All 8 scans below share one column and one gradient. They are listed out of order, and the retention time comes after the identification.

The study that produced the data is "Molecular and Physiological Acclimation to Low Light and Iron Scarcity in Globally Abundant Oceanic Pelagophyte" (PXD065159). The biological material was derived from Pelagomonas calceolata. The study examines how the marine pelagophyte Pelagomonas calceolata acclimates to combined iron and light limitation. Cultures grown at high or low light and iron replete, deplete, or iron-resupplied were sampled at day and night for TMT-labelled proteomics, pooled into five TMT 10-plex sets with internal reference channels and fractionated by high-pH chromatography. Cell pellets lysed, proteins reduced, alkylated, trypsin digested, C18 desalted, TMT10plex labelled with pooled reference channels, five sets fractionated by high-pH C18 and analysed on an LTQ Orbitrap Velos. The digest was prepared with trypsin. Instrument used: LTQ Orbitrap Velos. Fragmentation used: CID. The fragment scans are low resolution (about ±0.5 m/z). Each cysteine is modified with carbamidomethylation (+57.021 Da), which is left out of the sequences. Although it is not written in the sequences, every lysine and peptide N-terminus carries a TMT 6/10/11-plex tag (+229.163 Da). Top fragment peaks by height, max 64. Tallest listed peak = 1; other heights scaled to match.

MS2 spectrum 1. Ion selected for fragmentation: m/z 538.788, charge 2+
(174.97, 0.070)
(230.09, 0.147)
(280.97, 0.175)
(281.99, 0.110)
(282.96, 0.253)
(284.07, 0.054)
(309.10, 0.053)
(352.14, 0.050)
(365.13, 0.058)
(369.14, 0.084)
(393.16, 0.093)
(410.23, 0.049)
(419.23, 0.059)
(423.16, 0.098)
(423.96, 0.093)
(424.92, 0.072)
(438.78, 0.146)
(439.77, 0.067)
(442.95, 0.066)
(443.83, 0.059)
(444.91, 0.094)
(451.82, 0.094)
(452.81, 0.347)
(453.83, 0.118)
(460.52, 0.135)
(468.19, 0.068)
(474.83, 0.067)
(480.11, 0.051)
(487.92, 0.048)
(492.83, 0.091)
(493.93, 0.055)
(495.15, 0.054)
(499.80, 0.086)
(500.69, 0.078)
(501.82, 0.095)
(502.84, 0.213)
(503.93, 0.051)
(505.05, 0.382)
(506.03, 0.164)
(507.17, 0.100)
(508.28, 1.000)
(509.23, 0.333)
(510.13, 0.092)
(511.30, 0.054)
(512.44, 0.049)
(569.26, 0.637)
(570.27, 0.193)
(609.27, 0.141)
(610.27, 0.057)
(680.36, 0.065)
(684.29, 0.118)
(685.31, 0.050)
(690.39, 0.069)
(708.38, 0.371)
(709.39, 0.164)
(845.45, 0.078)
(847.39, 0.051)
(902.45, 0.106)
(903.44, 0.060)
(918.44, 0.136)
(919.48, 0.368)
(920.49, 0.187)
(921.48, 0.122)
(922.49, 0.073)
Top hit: YDTVHGR
Match probability: 99%
Runners-up: none found
Ions assigned: y1+ at 174.97, y3-NH3+ at 352.14, a1+ at 365.13, y3+ at 369.14, b1+ at 393.16, b5++ at 423.16, b6++ at 451.82, y4+ at 468.19, b2+ at 508.28, b2+ iso1 at 509.23, y5+ at 569.26, y5+ iso1 at 570.27, b3+ at 609.27, b3+ iso1 at 610.27, a4+ at 680.36, y6+ at 684.29, y6+ iso1 at 685.31, b4-H2O+ at 690.39, b4+ at 708.38, b4+ iso1 at 709.39, b5+ at 845.45, b6+ at 902.45, b6+ iso1 at 903.44
RT (min): 19.7

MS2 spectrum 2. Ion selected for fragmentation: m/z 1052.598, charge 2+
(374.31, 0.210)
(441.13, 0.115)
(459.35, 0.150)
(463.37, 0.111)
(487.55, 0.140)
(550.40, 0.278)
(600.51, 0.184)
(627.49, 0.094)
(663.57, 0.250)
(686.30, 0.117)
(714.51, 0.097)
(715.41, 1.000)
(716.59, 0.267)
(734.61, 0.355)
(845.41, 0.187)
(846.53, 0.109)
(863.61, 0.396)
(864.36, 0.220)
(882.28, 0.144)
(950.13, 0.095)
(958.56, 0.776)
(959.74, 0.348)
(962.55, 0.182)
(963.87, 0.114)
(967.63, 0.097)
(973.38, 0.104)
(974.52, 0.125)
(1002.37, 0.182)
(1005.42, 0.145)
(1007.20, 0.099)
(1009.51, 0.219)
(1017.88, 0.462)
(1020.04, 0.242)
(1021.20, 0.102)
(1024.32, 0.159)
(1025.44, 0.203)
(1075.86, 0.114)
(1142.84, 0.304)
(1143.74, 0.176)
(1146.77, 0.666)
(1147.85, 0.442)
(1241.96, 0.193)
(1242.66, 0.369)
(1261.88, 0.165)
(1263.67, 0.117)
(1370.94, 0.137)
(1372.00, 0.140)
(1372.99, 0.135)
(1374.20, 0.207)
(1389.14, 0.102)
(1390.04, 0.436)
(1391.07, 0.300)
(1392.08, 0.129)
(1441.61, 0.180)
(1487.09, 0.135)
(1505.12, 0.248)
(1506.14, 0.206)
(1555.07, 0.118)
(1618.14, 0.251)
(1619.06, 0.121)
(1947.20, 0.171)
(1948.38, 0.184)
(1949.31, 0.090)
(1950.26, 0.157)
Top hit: GSIIDQDALVEALSSK
Match probability: 99%
Runners-up: none found
Ions assigned: b2+ at 374.31, a3+ at 459.35, y2+ at 463.37, b3+ at 487.55, y3+ at 550.40, b4+ at 600.51, y4+ at 663.57, b5+ at 715.41, b5+ iso1 at 716.59, y5+ at 734.61, y6+ at 863.61, b7+ at 958.56, b7+ iso1 at 959.74, y7+ at 962.55, y8+ at 1075.86, b9+ at 1142.84, b9+ iso1 at 1143.74, y9+ at 1146.77, y9+ iso1 at 1147.85, b10+ at 1241.96, y10+ at 1261.88, b11+ at 1370.94, y11-H2O+ at 1372.00, y11-H2O+ iso1 at 1372.99, y11+ at 1390.04, y11+ iso1 at 1391.07, y12+ at 1505.12, y12+ iso1 at 1506.14, b13+ at 1555.07, y13+ at 1618.14, y13+ iso1 at 1619.06
RT (min): 69.5

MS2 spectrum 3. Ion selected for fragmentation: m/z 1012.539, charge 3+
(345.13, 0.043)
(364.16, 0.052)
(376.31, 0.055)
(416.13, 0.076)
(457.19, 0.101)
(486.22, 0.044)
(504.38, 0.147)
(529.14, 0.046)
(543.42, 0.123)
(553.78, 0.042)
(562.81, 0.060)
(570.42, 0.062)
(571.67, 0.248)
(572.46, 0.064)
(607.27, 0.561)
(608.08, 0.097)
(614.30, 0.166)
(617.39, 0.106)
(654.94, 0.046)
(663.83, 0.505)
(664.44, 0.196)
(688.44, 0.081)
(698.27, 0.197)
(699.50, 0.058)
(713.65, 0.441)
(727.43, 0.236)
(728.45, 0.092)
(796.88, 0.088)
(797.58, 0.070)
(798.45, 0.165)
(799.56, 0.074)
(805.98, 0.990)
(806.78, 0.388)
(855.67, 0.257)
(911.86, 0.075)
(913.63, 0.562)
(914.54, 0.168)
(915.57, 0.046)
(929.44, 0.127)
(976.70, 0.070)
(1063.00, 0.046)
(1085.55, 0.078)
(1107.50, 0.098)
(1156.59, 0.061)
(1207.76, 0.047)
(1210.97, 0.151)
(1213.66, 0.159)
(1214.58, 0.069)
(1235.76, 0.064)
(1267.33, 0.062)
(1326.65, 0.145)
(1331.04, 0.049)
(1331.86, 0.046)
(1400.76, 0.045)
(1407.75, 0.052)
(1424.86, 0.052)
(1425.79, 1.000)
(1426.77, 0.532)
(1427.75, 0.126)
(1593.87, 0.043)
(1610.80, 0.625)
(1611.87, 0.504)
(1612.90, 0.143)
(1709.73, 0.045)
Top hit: GGAGAALADGDGALVPLDEDQPQALQK
Match probability: 99%
Runners-up: none found
Ions assigned: y1+ at 376.31, y6++ or b9++ at 457.19, y2+ at 504.38, b5+ at 543.42, b13++ at 607.27, b6+ at 614.30, y3+ at 617.39, b14-H2O++ at 654.94, b14++ at 663.83, y4+ at 688.44, b15++ at 713.65, b7+ at 727.43, b7+ iso1 at 728.45, b8+ at 798.45, y12++ at 805.98, y13++ at 855.67, y6+ at 913.63, y6+ iso1 at 914.54, b11+ at 1085.55, y8+ at 1156.59, b13+ at 1213.66, b13+ iso1 at 1214.58, b14+ at 1326.65, y10+ at 1400.76, b15-H2O+ at 1407.75, b15+ at 1425.79, b15+ iso1 at 1426.77, y12-NH3+ at 1593.87, y12+ at 1610.80, y12+ iso1 at 1611.87
RT (min): 59.5

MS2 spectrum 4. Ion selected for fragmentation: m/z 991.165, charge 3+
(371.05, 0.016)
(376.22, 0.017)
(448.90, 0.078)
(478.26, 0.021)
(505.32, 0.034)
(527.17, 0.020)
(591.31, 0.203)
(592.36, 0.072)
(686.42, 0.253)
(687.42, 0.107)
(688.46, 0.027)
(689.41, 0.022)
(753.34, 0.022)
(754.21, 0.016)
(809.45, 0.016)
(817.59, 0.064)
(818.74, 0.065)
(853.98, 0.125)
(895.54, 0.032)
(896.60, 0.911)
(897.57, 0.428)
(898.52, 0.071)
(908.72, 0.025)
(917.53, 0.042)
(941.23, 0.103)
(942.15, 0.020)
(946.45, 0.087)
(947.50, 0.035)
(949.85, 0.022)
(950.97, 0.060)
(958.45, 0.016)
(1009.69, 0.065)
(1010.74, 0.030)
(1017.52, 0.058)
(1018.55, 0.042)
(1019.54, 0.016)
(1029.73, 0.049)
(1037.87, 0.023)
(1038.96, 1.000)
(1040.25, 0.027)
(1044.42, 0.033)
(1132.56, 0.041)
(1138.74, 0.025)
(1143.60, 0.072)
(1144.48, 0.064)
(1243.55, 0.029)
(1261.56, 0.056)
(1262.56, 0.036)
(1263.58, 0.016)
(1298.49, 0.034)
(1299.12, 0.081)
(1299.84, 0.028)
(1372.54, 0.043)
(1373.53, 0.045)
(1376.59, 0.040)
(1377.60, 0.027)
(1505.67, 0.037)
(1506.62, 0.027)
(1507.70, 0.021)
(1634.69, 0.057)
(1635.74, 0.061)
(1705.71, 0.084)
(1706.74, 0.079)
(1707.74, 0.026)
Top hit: TM(+15.99)IPEEADEDEEAQEIPLPNVK
Match probability: 99%
Runners-up: none found
Ions assigned: y1+ at 376.22, y6++ at 448.90, b2+ at 478.26, y7++ at 505.32, b3+ at 591.31, b3+ iso1 at 592.36, y4+ at 686.42, y4+ iso1 at 687.42, b11++ at 753.34, y6+ at 896.60, y6+ iso1 at 897.57, b14++ at 917.53, b6+ at 946.45, b6+ iso1 at 947.50, y7+ at 1009.69, y7+ iso1 at 1010.74, b7+ at 1017.52, b7+ iso1 at 1018.55, b8+ at 1132.56, y8+ at 1138.74, b18++ at 1143.60, b9-H2O+ at 1243.55, b9+ at 1261.56, b9+ iso1 at 1262.56, b10+ at 1376.59, b10+ iso1 at 1377.60, b11+ at 1505.67, b11+ iso1 at 1506.62, b12+ at 1634.69, b12+ iso1 at 1635.74, b13+ at 1705.71, b13+ iso1 at 1706.74
RT (min): 58.0

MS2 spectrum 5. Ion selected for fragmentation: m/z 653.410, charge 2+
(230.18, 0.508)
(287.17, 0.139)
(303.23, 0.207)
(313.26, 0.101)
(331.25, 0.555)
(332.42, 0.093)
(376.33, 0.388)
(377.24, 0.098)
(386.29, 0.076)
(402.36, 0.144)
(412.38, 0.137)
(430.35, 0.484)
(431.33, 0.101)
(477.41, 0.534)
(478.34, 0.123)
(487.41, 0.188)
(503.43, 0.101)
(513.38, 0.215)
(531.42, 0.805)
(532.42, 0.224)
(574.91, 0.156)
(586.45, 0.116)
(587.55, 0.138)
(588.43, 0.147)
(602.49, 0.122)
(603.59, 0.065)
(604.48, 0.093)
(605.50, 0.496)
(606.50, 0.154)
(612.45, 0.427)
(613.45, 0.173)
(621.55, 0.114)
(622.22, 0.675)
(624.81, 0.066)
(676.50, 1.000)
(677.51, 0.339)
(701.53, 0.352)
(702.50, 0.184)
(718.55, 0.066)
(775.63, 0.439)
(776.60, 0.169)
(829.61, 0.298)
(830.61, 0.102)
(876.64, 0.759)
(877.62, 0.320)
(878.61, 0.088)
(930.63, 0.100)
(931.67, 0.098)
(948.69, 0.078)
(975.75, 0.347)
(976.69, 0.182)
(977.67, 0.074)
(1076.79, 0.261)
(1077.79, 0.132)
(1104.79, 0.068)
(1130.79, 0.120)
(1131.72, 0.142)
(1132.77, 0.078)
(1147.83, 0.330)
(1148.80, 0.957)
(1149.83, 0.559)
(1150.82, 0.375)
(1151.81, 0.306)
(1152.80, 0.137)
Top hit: TVTVAQTK
Match probability: 99%
Runners-up: none found
Ions assigned: a1+ at 303.23, b1+ at 331.25, y1+ at 376.33, y1+ iso1 at 377.24, a2+ at 402.36, b2-H2O+ at 412.38, b2+ at 430.35, b2+ iso1 at 431.33, y2+ at 477.41, y2+ iso1 at 478.34, a3+ at 503.43, b3-H2O+ at 513.38, b3+ at 531.42, b3+ iso1 at 532.42, y3-H2O+ at 587.55, y3-NH3+ at 588.43, a4+ at 602.49, y3+ at 605.50, y3+ iso1 at 606.50, b4-H2O+ at 612.45, b4-H2O+ iso1 at 613.45, y4+ at 676.50, y4+ iso1 at 677.51, b5+ at 701.53, b5+ iso1 at 702.50, y5+ at 775.63, y5+ iso1 at 776.60, b6+ at 829.61, b6+ iso1 at 830.61, y6+ at 876.64, y6+ iso1 at 877.62, b7+ at 930.63, y7+ at 975.75, y7+ iso1 at 976.69
RT (min): 37.0

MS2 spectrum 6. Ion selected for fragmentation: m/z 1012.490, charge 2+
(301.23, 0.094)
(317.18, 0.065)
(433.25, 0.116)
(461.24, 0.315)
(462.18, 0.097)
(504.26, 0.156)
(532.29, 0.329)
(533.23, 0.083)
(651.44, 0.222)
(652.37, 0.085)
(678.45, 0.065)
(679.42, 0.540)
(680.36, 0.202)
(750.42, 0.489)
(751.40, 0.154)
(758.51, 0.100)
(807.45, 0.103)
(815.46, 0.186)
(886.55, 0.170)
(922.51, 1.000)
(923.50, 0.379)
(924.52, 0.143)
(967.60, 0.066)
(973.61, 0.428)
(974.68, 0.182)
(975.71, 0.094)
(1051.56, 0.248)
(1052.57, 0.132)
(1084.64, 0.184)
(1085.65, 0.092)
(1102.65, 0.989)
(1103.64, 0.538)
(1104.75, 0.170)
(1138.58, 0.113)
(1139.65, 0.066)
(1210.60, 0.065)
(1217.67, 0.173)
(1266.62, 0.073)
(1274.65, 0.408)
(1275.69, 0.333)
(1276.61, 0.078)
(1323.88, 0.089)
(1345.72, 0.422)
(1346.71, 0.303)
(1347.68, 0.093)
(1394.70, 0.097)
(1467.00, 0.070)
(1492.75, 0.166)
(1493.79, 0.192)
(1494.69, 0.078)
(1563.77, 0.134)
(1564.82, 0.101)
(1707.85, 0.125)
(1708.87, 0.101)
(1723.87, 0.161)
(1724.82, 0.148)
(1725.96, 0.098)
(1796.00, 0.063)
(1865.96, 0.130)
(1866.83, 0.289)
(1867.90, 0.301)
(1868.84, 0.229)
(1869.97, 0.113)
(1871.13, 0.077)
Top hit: ACAFAGDESAGGAALEAAR
Match probability: 99%
Runners-up: none found
Ions assigned: b1+ at 301.23, y3+ at 317.18, a2+ at 433.25, b2+ at 461.24, b2+ iso1 at 462.18, a3+ at 504.26, b3+ at 532.29, b3+ iso1 at 533.23, a4+ at 651.44, b4+ at 679.42, b4+ iso1 at 680.36, b5+ at 750.42, b5+ iso1 at 751.40, y8+ at 758.51, b6+ at 807.45, y9+ at 815.46, y10+ at 886.55, b7+ at 922.51, b7+ iso1 at 923.50, y11+ at 973.61, y11+ iso1 at 974.68, b8+ at 1051.56, b8+ iso1 at 1052.57, y12-H2O+ at 1084.64, y12-H2O+ iso1 at 1085.65, y12+ at 1102.65, y12+ iso1 at 1103.64, b9+ at 1138.58, b9+ iso1 at 1139.65, y13+ at 1217.67, b11+ at 1266.62, y14+ at 1274.65, y14+ iso1 at 1275.69, y15+ at 1345.72, y15+ iso1 at 1346.71, b13+ at 1394.70, y16+ at 1492.75, y16+ iso1 at 1493.79, y17+ at 1563.77, y17+ iso1 at 1564.82, b16+ at 1707.85, b16+ iso1 at 1708.87, y18+ at 1723.87, y18+ iso1 at 1724.82
RT (min): 49.2

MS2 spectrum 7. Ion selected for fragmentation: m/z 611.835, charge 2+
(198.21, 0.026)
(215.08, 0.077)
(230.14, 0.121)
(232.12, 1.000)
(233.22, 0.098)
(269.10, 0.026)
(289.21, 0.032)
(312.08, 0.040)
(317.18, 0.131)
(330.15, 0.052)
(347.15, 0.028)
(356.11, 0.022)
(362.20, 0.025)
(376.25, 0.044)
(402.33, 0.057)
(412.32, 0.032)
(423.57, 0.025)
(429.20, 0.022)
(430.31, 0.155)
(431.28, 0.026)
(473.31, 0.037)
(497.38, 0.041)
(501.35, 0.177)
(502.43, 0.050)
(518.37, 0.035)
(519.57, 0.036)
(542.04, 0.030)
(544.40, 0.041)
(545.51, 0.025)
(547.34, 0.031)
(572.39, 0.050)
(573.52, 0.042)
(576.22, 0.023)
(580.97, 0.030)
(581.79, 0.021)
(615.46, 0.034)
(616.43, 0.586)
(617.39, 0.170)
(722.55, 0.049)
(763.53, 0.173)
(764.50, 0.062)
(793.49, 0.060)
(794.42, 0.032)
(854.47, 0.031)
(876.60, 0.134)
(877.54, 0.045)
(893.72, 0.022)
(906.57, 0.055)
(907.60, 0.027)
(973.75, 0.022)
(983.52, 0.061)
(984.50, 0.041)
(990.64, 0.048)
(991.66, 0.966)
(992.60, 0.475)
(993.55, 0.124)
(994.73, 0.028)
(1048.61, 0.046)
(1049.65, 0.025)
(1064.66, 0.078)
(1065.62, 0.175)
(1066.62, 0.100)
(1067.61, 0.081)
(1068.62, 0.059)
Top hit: SLADFLDGR
Match probability: 99%
Runners-up: none found
Ions assigned: y2+ at 232.12, a1+ at 289.21, b1+ at 317.18, y3+ at 347.15, a2+ at 402.33, b2-H2O+ at 412.32, b2+ at 430.31, b2+ iso1 at 431.28, b3+ at 501.35, b3+ iso1 at 502.43, b4+ at 616.43, b4+ iso1 at 617.39, y6+ at 722.55, b5+ at 763.53, b5+ iso1 at 764.50, y7+ at 793.49, y7+ iso1 at 794.42, b6+ at 876.60, b6+ iso1 at 877.54, y8+ at 906.57, y8+ iso1 at 907.60, b7+ at 991.66, b7+ iso1 at 992.60, b8+ at 1048.61, b8+ iso1 at 1049.65
RT (min): 64.6

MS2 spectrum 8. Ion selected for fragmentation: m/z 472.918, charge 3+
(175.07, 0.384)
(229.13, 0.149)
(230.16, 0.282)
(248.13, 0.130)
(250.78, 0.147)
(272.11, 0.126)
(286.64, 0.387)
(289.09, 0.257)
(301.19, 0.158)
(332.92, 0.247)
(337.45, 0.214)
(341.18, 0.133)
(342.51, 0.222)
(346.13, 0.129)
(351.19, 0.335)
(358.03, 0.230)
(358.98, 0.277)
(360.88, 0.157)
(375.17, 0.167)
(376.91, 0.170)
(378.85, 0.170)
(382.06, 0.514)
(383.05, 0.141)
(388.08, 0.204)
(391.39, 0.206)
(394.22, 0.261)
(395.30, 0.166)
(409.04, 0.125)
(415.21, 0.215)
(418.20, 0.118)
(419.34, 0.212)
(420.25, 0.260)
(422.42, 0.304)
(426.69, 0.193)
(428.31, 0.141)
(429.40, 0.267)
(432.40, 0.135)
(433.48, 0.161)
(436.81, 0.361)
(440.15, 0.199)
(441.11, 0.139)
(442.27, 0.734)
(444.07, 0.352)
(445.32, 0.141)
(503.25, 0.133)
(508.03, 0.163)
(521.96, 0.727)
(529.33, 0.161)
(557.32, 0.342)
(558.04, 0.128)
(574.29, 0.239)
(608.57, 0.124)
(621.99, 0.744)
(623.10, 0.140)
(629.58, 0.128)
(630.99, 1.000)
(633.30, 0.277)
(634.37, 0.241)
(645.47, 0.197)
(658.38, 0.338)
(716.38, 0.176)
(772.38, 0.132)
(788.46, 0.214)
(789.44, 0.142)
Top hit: ARDEAAAQAER
Match probability: 99%
Runners-up: none found
Ions assigned: y1+ at 175.07, b3++ at 286.64, b1+ at 301.19, b4++ at 351.19, y7++ at 358.98, y3+ at 375.17, b6++ at 422.42, a2+ at 429.40, y4+ at 503.25, b8++ at 521.96, b9++ at 557.32, y5+ at 574.29, b10++ at 621.99, y6+ at 645.47, y7+ at 716.38, b5+ at 772.38
RT (min): 15.0